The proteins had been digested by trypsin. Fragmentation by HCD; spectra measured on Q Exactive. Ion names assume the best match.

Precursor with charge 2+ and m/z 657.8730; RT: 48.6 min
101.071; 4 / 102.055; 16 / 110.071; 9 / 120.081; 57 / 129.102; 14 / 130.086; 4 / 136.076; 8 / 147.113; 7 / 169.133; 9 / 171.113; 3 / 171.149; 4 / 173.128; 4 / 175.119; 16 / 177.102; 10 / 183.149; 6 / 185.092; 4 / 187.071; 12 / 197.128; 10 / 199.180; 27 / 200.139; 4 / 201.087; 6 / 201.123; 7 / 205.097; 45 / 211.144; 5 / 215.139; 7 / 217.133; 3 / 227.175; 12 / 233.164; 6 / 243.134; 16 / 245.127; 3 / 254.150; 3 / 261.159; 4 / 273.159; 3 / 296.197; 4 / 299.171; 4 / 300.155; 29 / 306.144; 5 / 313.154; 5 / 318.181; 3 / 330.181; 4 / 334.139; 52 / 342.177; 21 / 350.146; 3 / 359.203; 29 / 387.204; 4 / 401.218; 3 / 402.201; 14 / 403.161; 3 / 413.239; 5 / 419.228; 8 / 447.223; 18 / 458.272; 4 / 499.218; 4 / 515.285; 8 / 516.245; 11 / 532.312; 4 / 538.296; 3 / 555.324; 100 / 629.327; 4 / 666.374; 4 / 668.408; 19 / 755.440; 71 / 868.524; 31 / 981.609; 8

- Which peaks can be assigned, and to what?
    175.119 y1+
  359.203 y3+
  458.272 y4+
  555.324 y5+
  668.408 y6+
  755.440 y7+
  868.524 y8+
  981.609 y9+
  205.097 b2+
  334.139 b3+
  447.223 b4+
  245.127 y2-NH3+
  342.177 y3-NH3+
  538.296 y5-NH3+
  629.327 b6-H2O+
  177.102 a2+
  306.144 a3+
  419.228 a4+
  169.133 int(PV-CO)
  173.128 int(LS-CO)
  183.149 int(LP-CO)
  185.092 int(PS)
  187.071 int(GE)
  197.128 int(PV)
  199.180 int(LL-CO)
  201.123 int(LS)
  211.144 int(LP)
  215.139 int(EL-CO)
  227.175 int(LL)
  243.134 int(EL)
  300.155 int(GEL)
  413.239 int(GELL)
  102.055 immonium E
  120.081 immonium F

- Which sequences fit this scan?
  {"FGELLSLPVPSR": "99%"}

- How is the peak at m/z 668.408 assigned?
  Ion y6+ is the peak at m/z 668.408: the last 6 residues (LPVPSR), charge 1+.